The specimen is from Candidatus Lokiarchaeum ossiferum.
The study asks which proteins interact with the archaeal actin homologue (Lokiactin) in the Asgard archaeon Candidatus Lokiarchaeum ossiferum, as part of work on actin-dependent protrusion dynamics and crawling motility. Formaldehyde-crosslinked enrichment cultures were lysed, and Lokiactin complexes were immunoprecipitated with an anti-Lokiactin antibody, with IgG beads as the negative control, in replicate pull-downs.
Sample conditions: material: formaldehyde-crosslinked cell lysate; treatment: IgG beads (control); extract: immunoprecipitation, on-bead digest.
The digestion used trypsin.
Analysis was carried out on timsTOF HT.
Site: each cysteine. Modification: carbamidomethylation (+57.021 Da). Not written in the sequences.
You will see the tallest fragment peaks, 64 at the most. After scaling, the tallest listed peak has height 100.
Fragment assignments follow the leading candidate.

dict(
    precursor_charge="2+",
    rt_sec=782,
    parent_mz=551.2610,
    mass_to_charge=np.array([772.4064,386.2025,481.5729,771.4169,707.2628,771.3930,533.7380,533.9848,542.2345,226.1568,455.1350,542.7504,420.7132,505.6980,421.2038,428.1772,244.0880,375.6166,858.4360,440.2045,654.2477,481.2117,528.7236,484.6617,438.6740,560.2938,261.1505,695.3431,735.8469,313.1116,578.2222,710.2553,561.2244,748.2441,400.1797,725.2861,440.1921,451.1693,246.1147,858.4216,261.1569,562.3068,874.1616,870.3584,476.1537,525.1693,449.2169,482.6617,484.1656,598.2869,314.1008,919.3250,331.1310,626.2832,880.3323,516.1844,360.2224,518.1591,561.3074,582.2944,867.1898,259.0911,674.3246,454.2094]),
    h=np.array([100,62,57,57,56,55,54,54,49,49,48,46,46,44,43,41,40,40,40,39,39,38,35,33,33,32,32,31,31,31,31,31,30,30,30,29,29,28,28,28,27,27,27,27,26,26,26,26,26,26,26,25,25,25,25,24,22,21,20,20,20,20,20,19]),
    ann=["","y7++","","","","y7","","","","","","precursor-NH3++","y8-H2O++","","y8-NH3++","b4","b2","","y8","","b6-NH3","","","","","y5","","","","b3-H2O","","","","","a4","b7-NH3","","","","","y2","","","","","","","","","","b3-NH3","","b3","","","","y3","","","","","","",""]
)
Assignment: ENSPNEAVNK
Assignment confidence: 95%
Chemical formula: C44H72N14O19
Monoisotopic mass: 1100.5098 Da
Explained intensity: 29%
Cleavages seen: 6 of 9
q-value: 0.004
Taxon: Candidatus Lokiarchaeum
Measured neutral mass: 1100.507 Da
Order not fixed by the main ion series: E1-N2, E6-A7, N9-K10